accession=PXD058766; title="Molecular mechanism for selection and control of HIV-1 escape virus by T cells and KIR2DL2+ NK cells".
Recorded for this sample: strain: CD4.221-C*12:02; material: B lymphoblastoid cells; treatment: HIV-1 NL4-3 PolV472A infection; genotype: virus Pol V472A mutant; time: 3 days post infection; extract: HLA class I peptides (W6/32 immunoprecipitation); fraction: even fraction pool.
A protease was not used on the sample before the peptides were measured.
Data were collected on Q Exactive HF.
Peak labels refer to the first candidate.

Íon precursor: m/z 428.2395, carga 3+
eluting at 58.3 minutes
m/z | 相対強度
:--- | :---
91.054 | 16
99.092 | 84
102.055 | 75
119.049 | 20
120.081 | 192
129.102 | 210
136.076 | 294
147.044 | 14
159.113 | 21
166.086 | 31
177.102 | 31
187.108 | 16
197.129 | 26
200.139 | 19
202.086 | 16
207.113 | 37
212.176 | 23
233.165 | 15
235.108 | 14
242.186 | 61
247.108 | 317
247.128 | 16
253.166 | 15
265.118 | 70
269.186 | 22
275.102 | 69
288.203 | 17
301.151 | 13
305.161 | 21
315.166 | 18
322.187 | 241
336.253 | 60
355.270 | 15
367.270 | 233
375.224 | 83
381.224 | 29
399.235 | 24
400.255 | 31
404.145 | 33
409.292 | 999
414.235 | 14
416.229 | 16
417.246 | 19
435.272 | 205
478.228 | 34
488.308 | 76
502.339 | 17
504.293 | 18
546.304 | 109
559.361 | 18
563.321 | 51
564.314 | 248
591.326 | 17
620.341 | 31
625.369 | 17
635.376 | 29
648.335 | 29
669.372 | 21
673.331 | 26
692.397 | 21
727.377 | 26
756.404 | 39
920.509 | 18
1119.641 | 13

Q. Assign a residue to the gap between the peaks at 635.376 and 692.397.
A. The spacing of 57.021 matches glycine (G), whose residue mass is 57.021.

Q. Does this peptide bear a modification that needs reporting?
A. No.

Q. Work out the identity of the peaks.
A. 120.081 = immonium F, 136.076 = immonium Y, 207.113 = a2, 235.108 = b2, 247.128 = y2, 375.224 = y3, 478.228 = b4, 488.308 = y4, 620.341 = a6, 635.376 = y5, 648.335 = b6, 692.397 = y6, 920.509 = y8, 1119.641 = y10

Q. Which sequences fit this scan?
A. YAKDIGFIKLD, probability 99%